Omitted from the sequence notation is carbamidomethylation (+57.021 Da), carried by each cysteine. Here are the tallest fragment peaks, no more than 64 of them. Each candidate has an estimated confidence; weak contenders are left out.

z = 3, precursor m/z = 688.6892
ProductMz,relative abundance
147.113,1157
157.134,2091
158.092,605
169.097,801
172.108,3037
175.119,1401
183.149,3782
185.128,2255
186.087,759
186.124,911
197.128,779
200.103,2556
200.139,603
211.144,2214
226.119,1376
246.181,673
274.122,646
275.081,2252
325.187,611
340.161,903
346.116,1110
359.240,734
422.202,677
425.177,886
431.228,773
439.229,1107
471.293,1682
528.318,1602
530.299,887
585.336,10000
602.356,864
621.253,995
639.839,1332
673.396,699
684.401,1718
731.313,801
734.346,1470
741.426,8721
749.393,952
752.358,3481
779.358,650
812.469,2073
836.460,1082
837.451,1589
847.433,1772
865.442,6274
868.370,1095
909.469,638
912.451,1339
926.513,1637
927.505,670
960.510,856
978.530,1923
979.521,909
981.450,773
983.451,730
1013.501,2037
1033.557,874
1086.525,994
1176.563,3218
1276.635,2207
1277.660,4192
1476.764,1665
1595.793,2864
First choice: ETGHVDLLLCNAGVGGPQVK
P(correct): 0.99
Alternative assignments: none found
Monoisotopic mass: 2063.0470 Da
Precursor error: -0.6 ppm
Bonds covered: 13 of 19
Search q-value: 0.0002
Order taken from the database: E1-H4, V5-L7, P17-Q18
Identified fragments: y1 = 147.113, y2 = 246.181, y4 = 471.293, y5 = 528.318, y6 = 585.336, y7 = 684.401, y8 = 741.426, y9 = 812.469, y10 = 926.513, y11 = 1086.525, b4 = 425.177, b7 = 752.358, b8 = 865.442, b9 = 978.530, y10-NH3 = 909.469, b6-H2O = 621.253, b7-H2O = 734.346, b8-H2O = 847.433, b9-H2O = 960.510, a8 = 837.451, internal-NA-CO = 158.092, internal-NA = 186.087, internal-PQ = 226.119, internal-LC = 274.122, internal-CN = 275.081, internal-PQV = 325.187, internal-GGPQ = 340.161, internal-CNA = 346.116

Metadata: The analysed material came from Verticillium dahliae JR2. Conditions of this sample: strain: JR2; material: mycelium; medium: simulated xylem medium; time: 2 days; extract: GFP pull-down eluate. Cleaved with trypsin. The spectra were recorded on Q Exactive HF. Fragment m/z values are singly charged equivalents where a charge could be assigned, and as recorded otherwise.